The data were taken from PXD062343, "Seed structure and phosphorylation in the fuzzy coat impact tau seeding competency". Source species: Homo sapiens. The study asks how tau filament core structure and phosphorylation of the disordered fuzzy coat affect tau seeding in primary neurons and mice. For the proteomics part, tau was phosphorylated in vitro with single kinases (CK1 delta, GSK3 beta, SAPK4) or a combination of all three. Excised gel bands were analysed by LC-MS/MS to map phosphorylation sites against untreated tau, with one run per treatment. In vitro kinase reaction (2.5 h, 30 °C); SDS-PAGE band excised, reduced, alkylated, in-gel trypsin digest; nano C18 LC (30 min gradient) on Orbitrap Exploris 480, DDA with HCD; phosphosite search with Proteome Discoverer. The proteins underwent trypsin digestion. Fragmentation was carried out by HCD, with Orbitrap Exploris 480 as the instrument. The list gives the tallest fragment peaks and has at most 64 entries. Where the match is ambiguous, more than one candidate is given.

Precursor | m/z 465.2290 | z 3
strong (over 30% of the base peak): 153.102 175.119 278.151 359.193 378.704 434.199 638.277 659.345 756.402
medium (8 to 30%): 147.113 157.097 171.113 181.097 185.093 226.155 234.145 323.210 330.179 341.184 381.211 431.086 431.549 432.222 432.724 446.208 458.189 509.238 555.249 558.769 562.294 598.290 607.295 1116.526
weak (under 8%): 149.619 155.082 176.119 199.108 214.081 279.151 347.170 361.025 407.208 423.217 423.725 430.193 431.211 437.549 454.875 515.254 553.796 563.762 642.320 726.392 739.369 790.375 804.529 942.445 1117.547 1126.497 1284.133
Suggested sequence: T(-h2o)PPSSGEPPKSGDR (0.85) or another sequence or form (0.15)
Modifications: dehydration on T1
Share of listed intensity explained: 69%
Backbone bonds with an ion: 11 of 13
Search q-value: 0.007
Source protein: Microtubule-associated protein tau (MAPT, P10636)
Residues: 498-511
Taxon: Homo sapiens
Residues whose order the peaks leave open: S5-G6, G12-D13
Matched peaks:
153.102 a(2)
157.097 int PS-CO
175.119 y(1)
181.097 b(2)
185.093 int PS
226.155 int PK
278.151 b(3)
323.210 int PPK
330.179 y(6)++
347.170 y(3)
378.704 y(7)++
434.199 y(4)
437.549 y(13)+++
458.189 int PSSGE
509.238 b(6)
515.254 y(10)++
558.769 y(11)++
562.294 y(5)
598.290 y(12)-H2O++
607.295 y(12)++
638.277 b(7)
642.320 y(6)-NH3
659.345 y(6)
739.369 y(7)-NH3
756.402 y(7)
1116.526 y(11)